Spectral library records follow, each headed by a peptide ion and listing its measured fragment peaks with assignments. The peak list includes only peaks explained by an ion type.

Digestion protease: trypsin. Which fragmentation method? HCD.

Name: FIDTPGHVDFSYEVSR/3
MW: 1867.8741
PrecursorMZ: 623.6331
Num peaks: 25
136.076 584 imm. Y
155.081 39 PG internal
158.092 79 y1-17
167.093 65 GH-28 internal
175.119 351 y1
187.108 33 VS internal
189.088 39 DT-28 internal
195.087 158 GH internal
209.139 184 HV-28 internal
217.081 68 DT internal
223.108 39 SY-28 internal
233.164 999 a2
237.134 155 HV internal
245.125 81 y2-17
251.101 34 SY internal
261.159 53 b2
262.151 37 y2
292.141 334 PGH internal
361.219 193 y3
490.263 62 y4
506.234 73 PGHVD internal
740.356 162 y6
887.421 304 y7
1002.451 565 y8
1101.521 409 y9
How sure: 99%